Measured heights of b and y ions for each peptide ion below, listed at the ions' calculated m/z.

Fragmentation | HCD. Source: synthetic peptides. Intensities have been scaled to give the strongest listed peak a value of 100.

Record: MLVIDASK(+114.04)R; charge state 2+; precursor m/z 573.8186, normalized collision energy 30
[
175.119; 7 (y1)
245.132; 92 (b2)
344.200; 38 (b3)
402.222; 5 (y6++)
417.257; 2 (y2)
451.756; 6 (y7++)
457.284; 2 (b4)
504.289; 11 (y3)
508.298; 2 (y8++)
572.311; 1 (b5)
575.326; 33 (y4)
690.353; 94 (y5)
803.437; 100 (y6)
902.505; 73 (y7)
1015.589; 8 (y8)
]

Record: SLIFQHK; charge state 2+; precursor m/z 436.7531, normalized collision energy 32
[
147.113; 33 (y1)
201.123; 80 (b2)
284.172; 89 (y2)
314.207; 9 (b3)
336.695; 20 (y5++)
393.237; 3 (y6++)
412.230; 16 (y3)
559.299; 91 (y4)
672.383; 100 (y5)
785.467; 2 (y6)
]

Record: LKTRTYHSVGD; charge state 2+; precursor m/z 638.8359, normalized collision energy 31
[
191.066; 11 (y2)
242.186; 6 (b2)
290.135; 12 (y3)
377.167; 12 (y4)
450.756; 47 (b7++)
494.272; 100 (b8++)
499.335; 5 (b4)
514.226; 16 (y5)
518.246; 3 (y9++)
543.806; 99 (b9++)
572.317; 45 (b10++)
582.294; 16 (y10++)
600.383; 5 (b5)
763.446; 14 (b6)
900.505; 41 (b7)
934.438; 5 (y8)
987.537; 11 (b8)
1035.485; 22 (y9)
]

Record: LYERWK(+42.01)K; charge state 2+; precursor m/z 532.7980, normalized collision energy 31
[
147.113; 40 (y1)
277.155; 22 (b2)
317.218; 25 (y2)
394.724; 15 (y5++)
459.745; 8 (b6++)
476.256; 95 (y6++)
503.298; 8 (y3)
562.298; 16 (b4)
659.399; 21 (y4)
748.378; 14 (b5)
788.441; 100 (y5)
918.483; 54 (b6)
951.505; 89 (y6)
]

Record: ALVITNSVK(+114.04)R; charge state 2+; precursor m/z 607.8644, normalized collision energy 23
[
175.119; 11 (y1)
185.128; 35 (b2)
284.197; 68 (b3)
397.281; 19 (b4)
409.728; 5 (y6++)
417.257; 10 (y2)
466.270; 26 (y7++)
498.329; 11 (b5)
515.804; 53 (y8++)
572.346; 5 (y9++)
603.357; 18 (y4)
612.372; 3 (b6)
699.404; 3 (b7)
717.400; 40 (y5)
798.472; 1 (b8)
818.448; 100 (y6)
931.532; 70 (y7)
1030.600; 18 (y8)
1040.610; 6 (b9)
]

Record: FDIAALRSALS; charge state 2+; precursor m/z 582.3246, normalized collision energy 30
[
106.050; 7 (y1)
219.134; 13 (y2)
263.103; 53 (b2)
376.187; 20 (b3)
437.743; 3 (b8++)
447.224; 6 (b4)
451.277; 3 (y9++)
473.261; 4 (b9++)
518.261; 4 (b5)
533.304; 14 (y5)
646.388; 30 (y6)
717.425; 67 (y7)
787.446; 5 (b7)
788.462; 100 (y8)
874.478; 5 (b8)
901.547; 36 (y9)
945.515; 34 (b9)
1016.573; 14 (y10)
1058.599; 7 (b10)
]